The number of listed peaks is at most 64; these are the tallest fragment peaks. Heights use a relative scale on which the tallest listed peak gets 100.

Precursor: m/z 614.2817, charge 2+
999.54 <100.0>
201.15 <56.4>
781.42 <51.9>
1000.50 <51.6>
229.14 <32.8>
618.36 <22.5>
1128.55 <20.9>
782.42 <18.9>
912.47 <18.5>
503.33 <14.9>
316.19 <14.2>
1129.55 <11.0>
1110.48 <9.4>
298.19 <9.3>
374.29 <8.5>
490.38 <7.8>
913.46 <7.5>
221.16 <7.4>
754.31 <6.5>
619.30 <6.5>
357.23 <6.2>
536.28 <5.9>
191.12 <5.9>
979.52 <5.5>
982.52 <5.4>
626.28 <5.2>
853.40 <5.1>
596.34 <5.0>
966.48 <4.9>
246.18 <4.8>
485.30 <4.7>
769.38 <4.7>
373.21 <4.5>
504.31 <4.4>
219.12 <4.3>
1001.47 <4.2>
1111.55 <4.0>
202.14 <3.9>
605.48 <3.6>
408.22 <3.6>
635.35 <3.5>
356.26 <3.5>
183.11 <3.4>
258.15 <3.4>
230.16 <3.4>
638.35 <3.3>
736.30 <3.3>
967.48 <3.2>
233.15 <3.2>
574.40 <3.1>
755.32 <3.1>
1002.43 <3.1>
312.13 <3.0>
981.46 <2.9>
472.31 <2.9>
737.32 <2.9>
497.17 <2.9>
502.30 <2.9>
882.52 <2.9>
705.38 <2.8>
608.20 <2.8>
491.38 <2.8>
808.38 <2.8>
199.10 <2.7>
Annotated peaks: 201.15 a2, 229.14 b2, 246.18 y2, 298.19 b3-H2O, 316.19 b3, 356.26 y3-H2O, 357.23 y3-NH3, 374.29 y3, 485.30 y4-H2O, 503.33 y4, 504.31 y4 13C, 618.36 y5, 619.30 y5 13C, 781.42 y6, 782.42 y6 13C, 912.47 y7, 913.46 y7 13C, 981.46 y8-H2O, 999.54 y8, 1000.50 y8 13C, 1110.48 y9-H2O, 1128.55 y9, 1129.55 y9 13C
Proposed peptides:
1. VESMYDEQVK [confident]
Formula: C52H82N12O20S; Calculated monoisotopic mass: 1226.5489 Da; Precursor error: -0.0 ppm; Bond coverage: 8 of 9; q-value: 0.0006; Precursor neutral mass: 1226.549 Da

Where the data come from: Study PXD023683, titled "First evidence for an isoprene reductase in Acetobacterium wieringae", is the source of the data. Recorded for this sample: organism: enrichment culture (Acetobacterium wieringae and Comamonas sp.); material: cells; medium: H2/bicarbonate minimal medium; treatment: isoprene; time: 10 days. Digestion protease: trypsin. Mass spectrometer: Orbitrap Fusion Lumos. Fragmentation method: HCD. Fragment m/z values are accurate only to about 0.5.